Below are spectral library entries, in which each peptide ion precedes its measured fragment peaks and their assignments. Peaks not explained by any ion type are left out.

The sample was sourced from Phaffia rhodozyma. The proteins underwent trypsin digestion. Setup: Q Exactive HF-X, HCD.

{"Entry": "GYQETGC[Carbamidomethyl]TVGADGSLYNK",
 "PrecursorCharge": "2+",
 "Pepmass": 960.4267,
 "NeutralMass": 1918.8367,
 "msms": [[129.102,19,"y1-H2O+"],[136.076,44,"imm Y"],[147.113,14,"y1+"],[193.097,64,"a2+"],[221.092,38,"b2+"],[230.113,11,"int QE-CO"],[244.129,17,"y2-NH3+"],[258.108,45,"int QE"],[261.155,45,"y2+"],[341.145,10,"int QET-H2O"],[349.150,36,"b3+"],[359.155,18,"int QET"],[424.218,38,"y3+"],[537.301,14,"y4+"],[579.240,10,"b5+"],[681.356,53,"y6+"],[796.381,29,"y7+"],[867.416,19,"y8+"],[924.443,100,"y9+"],[1023.508,23,"y10+"],[1124.559,29,"y11+"],[1284.586,14,"y12+"],[1341.604,28,"y13+"],[1342.606,33,"y13+ M+1"],[1442.650,27,"y14+"],[1443.656,28,"y14+ M+1"]]}
Confidence: 99%

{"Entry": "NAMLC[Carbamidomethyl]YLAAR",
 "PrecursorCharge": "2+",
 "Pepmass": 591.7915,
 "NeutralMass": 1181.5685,
 "msms": [[136.076,30,"imm Y"],[158.092,69,"a2+"],[175.119,40,"y1+"],[186.087,51,"b2+"],[289.133,12,"a3+"],[317.127,51,"b3+"],[317.193,17,"y3+"],[419.225,29,"int YLAA"],[753.370,100,"y6+"],[866.455,98,"y7+"],[997.496,64,"y8+"]]}
Confidence: 99%

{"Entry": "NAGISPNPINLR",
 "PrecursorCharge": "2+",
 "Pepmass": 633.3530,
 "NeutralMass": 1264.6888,
 "msms": [[158.092,31,"a2+"],[175.119,24,"y1+"],[186.087,97,"b2+"],[201.123,12,"int IS"],[212.103,9,"int PN"],[243.109,79,"b3+"],[258.144,13,"int GIS"],[356.191,12,"b4+"],[412.242,13,"y7++"],[612.383,22,"y5+"],[823.479,75,"y7+"],[910.510,100,"y8+"],[1023.595,12,"y9+"],[1080.619,23,"y10+"]]}
Confidence: 99%